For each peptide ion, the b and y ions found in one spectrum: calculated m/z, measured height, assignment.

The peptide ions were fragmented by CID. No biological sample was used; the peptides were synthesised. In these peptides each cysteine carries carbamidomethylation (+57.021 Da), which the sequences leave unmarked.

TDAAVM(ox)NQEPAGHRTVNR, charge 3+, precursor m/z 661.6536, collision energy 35
217.082 5 b(2)
288.119 7 b(3)
323.193 2 y(5)(2+)
359.156 8 b(4)
420.233 3 y(7)(2+)
455.752 2 y(8)(2+)
458.225 6 b(5)
489.278 2 y(4)
504.278 38 y(9)(2+)
568.800 18 y(10)(2+)
605.260 3 b(6)
632.829 11 y(11)(2+)
689.850 36 y(12)(2+)
747.841 1 b(14)(2+)
763.368 100 y(13)(2+)
812.902 66 y(14)(2+)
847.361 2 b(8)
848.421 38 y(15)(2+)
883.939 28 y(16)(2+)
904.921 1 b(17)(2+)
941.453 3 y(17)(2+)
976.404 5 b(9)

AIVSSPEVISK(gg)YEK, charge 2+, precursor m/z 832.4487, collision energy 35
284.197 5 b(3)
371.229 4 b(4)
439.219 7 y(3)
458.261 6 b(5)
490.774 2 y(7)(2+)
555.314 3 b(6)
603.822 29 y(9)(2+)
613.343 2 b(11)(2+)
647.338 11 y(10)(2+)
681.357 7 y(4)
684.356 6 b(7)
690.854 21 y(11)(2+)
740.388 53 y(12)(2+)
759.396 3 b(13)(2+)
768.389 40 y(5)
783.425 4 b(8)
796.930 5 y(13)(2+)
881.473 24 y(6)
896.509 6 b(9)
980.541 15 y(7)
983.541 2 b(10)
1109.584 12 y(8)
1206.636 100 y(9)
1225.679 3 b(11)
1293.668 14 y(10)
1380.701 18 y(11)
1388.742 3 b(12)
1479.769 4 y(12)
1517.785 4 b(13)

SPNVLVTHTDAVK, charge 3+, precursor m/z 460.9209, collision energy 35
147.113 2 y(1)
185.092 9 b(2)
299.135 3 b(3)
317.218 6 y(3)
335.680 5 y(6)(2+)
386.203 9 y(7)(2+)
398.203 10 b(4)
424.735 5 b(8)(2+)
432.245 100 y(4)
435.738 19 y(8)(2+)
492.280 63 y(9)(2+)
511.287 4 b(5)
533.293 17 y(5)
541.814 37 y(10)(2+)
568.291 5 b(11)(2+)
598.835 89 y(11)(2+)
610.356 3 b(6)
617.825 2 b(12)(2+)
647.362 10 y(12)(2+)
670.352 5 y(6)
771.400 8 y(7)
870.468 4 y(8)
983.552 2 y(9)
1135.574 1 b(11)

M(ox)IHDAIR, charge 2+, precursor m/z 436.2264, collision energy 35
175.119 13 y(1)
261.127 10 b(2)
288.203 6 y(2)
306.167 86 y(5)(2+)
359.240 23 y(3)
362.709 6 y(6)(2+)
398.186 15 b(3)
474.267 44 y(4)
513.213 11 b(4)
584.250 4 b(5)
611.326 100 y(5)
697.334 11 b(6)
724.410 6 y(6)